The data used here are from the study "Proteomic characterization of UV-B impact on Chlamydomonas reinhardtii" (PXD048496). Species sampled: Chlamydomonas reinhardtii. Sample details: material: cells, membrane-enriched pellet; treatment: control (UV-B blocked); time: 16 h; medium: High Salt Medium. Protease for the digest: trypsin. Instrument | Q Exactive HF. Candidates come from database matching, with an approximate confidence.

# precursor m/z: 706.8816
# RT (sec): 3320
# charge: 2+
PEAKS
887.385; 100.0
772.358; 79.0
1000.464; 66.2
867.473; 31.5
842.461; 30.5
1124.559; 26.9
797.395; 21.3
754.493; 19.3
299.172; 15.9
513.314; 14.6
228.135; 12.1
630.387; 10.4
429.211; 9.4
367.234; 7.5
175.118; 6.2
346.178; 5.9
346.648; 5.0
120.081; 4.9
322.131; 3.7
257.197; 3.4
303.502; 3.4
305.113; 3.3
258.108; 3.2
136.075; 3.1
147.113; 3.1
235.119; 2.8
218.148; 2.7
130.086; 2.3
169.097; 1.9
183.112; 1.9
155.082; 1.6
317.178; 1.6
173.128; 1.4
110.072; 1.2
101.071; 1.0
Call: (+27.99)-FGITVNHVVEAAK
Confidence in the match: very likely
Runners-up: -
PTMs: formylation on the N-terminus | Elemental formula: C64H101N17O19 | Precursor mass error: +1.9 ppm | Backbone bonds with an ion: 6 of 12
Assignments: 110.07 (Imm-H); 120.08 (Imm-F); 130.09 (y1-NH3); 147.11 (y1); 218.15 (y2); 346.18 (b3); 429.21 (b4-H2O); 797.40 (b7); 867.47 (y8); 1124.56 (b10)